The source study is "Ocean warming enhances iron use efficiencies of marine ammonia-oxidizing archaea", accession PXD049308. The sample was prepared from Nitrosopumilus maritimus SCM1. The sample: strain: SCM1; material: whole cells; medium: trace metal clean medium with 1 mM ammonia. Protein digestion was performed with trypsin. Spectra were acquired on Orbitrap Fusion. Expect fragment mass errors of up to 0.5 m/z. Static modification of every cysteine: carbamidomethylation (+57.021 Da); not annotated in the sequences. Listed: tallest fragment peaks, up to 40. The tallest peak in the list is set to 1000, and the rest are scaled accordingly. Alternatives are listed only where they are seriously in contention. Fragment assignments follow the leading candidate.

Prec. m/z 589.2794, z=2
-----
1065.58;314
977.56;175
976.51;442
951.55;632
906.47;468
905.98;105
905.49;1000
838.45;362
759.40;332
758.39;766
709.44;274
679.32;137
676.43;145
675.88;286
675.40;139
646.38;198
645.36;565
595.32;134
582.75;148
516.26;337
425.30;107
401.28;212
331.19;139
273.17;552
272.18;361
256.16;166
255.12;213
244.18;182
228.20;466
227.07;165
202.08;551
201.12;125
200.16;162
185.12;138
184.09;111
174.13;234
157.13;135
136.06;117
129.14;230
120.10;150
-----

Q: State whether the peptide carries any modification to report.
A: No, none.

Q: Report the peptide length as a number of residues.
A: The peptide has 10 residues.

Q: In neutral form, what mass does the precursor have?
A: 1176.544 Da, found by subtracting 1.00728 from the m/z and multiplying the difference by 2.

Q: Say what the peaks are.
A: y2 +PR = 272.18; y3 +E = 401.28; y4 +D = 516.26; y5 +E = 645.36; y6 +L = 758.39; y7 +F = 905.49; y8 +A = 976.51; b2 +NS = 202.08; b3 +A = 273.17; y1-H2O = 157.13; b2-H2O = 184.09; b2-NH3 = 185.12; b3-H2O = 255.12; a2 = 174.13; Imm-F = 120.10; y5 isotope = 646.38; y6 isotope = 759.40; y8 isotope = 977.56

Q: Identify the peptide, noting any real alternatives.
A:
1. NSAFLEDEPR (almost certain)

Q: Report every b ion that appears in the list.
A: b2 and b3.

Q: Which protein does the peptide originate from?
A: Haloacid dehalogenase domain protein hydrolase (Nmar_1556, A9A5X4), residues 211 to 220.